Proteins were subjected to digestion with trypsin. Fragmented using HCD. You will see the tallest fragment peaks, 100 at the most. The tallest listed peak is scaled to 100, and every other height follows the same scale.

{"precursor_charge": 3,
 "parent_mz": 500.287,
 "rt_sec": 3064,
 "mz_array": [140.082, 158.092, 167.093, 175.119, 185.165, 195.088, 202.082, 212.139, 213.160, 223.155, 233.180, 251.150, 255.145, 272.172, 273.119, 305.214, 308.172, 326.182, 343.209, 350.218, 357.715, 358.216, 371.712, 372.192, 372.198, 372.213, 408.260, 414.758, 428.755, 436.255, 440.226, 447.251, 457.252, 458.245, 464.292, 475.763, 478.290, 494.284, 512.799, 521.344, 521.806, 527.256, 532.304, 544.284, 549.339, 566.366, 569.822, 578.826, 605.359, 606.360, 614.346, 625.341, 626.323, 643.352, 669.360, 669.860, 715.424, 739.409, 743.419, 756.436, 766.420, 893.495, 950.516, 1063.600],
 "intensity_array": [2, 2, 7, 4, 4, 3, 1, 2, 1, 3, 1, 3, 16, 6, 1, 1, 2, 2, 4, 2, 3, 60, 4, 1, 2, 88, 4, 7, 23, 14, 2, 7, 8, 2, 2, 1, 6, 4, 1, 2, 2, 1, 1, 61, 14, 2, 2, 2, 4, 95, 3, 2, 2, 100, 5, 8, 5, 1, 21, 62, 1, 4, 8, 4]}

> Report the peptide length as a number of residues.
Its length is 11 residues.

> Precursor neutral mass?
Subtract 1.00728 from the m/z and multiply the result by 3: 1497.839 Da.

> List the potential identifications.
[+304.2071]-MLGHLVSNAPR, firm

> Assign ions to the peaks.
[(158.092, "y1-17"), (167.093, "internal-GH-28"), (175.119, "y1"), (185.165, "internal-LV-28"), (195.088, "internal-GH"), (202.082, "internal-SN"), (213.160, "internal-LV"), (223.155, "internal-HL-28"), (251.150, "internal-HL"), (255.145, "y2-17"), (272.172, "y2"), (273.119, "internal-SNA"), (305.214, "whole tag"), (308.172, "internal-LGH"), (326.182, "y3-17"), (343.209, "y3"), (350.218, "internal-HLV"), (372.213, "b4^2+"), (408.260, "a1"), (428.755, "b5^2+"), (436.255, "b1"), (440.226, "y4-17"), (447.251, "y8^2+"), (457.252, "y4"), (475.763, "y9^2+"), (478.290, "b6^2+"), (494.284, "parent-18^3+"), (512.799, "b7-18^2+"), (521.344, "a2"), (521.806, "b7^2+"), (527.256, "y5-17"), (532.304, "y10^2+"), (544.284, "y5"), (549.339, "b2"), (569.822, "b8-18^2+"), (578.826, "b8^2+"), (606.360, "b3"), (614.346, "b9^2+"), (625.341, "y6-18"), (626.323, "y6-17"), (643.352, "y6"), (715.424, "a4"), (739.409, "y7-17"), (743.419, "b4"), (756.436, "y7"), (893.495, "y8"), (950.516, "y9"), (1063.600, "y10")]

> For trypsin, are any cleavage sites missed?
Zero missed sites.

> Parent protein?
Serine/threonine-protein kinase mTOR (Mtor, Q9JLN9), residues 756 to 766.

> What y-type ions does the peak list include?
y1, y2, y3, y4, y5, y6, y7, y8, y9 and y10.

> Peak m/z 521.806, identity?
The annotation at m/z 521.806 is b7^2+, which stands for the first 7 residues (MLGHLVS), charge 2+.